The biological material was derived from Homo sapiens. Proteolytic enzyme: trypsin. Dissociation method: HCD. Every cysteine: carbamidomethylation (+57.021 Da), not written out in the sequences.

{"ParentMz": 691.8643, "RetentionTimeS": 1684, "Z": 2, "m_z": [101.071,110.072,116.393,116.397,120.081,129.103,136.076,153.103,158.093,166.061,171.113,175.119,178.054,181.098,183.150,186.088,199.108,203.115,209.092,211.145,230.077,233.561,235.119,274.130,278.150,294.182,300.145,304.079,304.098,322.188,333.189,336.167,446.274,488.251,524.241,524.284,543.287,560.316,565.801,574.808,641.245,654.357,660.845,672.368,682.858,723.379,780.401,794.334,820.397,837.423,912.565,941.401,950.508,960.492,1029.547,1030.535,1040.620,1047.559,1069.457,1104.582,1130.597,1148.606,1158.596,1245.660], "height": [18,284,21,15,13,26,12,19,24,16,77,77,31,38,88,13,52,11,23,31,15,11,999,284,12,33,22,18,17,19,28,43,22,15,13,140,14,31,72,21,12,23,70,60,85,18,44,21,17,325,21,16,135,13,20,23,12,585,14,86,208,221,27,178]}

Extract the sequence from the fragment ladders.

The precursor appears at m/z 691.8643 with charge 2+; its neutral mass is 1381.714 Da.

With water plus a proton (19.018) as the starting point, the y ladder from the C-terminus reads:
y1 175.119: +156.101 = R
y3 333.189: +158.070 = perhaps A + S, or G + T (order unknown)
y4 446.274: +113.085 = L/I
y5 560.316: +114.042 = N
y6 723.379: +163.063 = Y
y7 780.401: +57.022 = G
y8 837.423: +57.022 = G
y9 950.508: +113.085 = L/I
y10 1047.559: +97.051 = P
y11 1148.606: +101.047 = T
y12 1245.660: +97.054 = P
From the last y ion up to MH+: 137.06 = H

From a start of one proton (1.007), the b ions read from the N-terminal end:
b2 235.119: +234.112 = perhaps A + Y, or F + S, or H + P (order unknown)
b3 336.167: +101.048 = T

These steps get as far as HPTPLGGYNL<gap 158.070>R, leaving the gaps open. L = Leu or Ile.

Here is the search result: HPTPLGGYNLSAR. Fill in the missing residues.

The gap of 158.070 is SA, calculated 158.069.
Peptide mass: 1381.710 Da (calculated).

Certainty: 99%
Peak labels: 110.072 is immonium H | 136.076 is immonium Y | 158.093 is y1-NH3 | 171.113 is internal LG | 175.119 is y1 | 181.098 is internal PT-H2O | 183.150 is internal PL-CO | 199.108 is internal PT | 211.145 is internal PL | 235.119 is b2 | 333.189 is y3 | 336.167 is b3 | 446.274 is y4 | 488.251 is internal PLGGY | 524.284 is y10++ | 543.287 is y5-NH3 | 560.316 is y5 | 565.801 is y11-H2O++ | 574.808 is y11++ | 682.858 is prec-H2O++ | 723.379 is y6 | 780.401 is y7 | 820.397 is y8-NH3 | 837.423 is y8 | 950.508 is y9 | 1029.547 is y10-H2O | 1030.535 is y10-NH3 | 1047.559 is y10 | 1130.597 is y11-H2O | 1148.606 is y11 | 1245.660 is y12